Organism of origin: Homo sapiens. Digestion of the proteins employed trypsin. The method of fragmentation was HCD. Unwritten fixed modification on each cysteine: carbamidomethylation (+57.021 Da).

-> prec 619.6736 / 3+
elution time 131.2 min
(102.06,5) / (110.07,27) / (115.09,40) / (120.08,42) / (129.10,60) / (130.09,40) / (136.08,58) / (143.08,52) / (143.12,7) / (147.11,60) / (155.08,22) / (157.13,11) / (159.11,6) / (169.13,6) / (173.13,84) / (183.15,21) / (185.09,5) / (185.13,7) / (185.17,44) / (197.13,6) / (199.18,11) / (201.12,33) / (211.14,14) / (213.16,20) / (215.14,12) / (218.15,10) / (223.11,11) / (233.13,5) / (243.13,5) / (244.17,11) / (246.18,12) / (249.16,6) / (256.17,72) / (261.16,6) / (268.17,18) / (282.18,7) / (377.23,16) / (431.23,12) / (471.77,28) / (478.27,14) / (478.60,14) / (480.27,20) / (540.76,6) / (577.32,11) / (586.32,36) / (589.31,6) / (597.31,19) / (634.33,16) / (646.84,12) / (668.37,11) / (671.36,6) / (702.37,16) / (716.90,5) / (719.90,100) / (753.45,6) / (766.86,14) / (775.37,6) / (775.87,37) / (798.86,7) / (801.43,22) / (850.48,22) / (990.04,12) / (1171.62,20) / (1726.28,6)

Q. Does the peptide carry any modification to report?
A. Yes. On the peptide: carbamylation on the N-terminus.

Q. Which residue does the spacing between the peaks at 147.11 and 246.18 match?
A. The gap comes to 99.07. The residue that fits is valine (V), residue mass 99.07.

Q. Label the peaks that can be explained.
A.
102.06,immonium E
110.07,immonium H
115.09,a1
129.10,y1-18
130.09,y1-17
136.08,immonium Y
143.08,b1
147.11,y1
155.08,int(PG)
183.15,int(LP-28)
185.09,int(PS)
185.17,int(LV-28)
211.14,int(LP)
213.16,int(LV)
215.14,int(EL-28)
243.13,int(EL)
246.18,y2
256.17,b2
268.17,int(PGL)
480.27,y13^3
577.32,y10-18^2
586.32,y10^2
589.31,int(PGLPSH)
668.37,b6-18
671.36,y12^2
719.90,y13^2
801.43,y14^2
850.48,y7
1171.62,y10

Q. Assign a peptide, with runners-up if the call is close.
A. (+43.01)-VIYPGLPSHPQHELVK, probability 0.99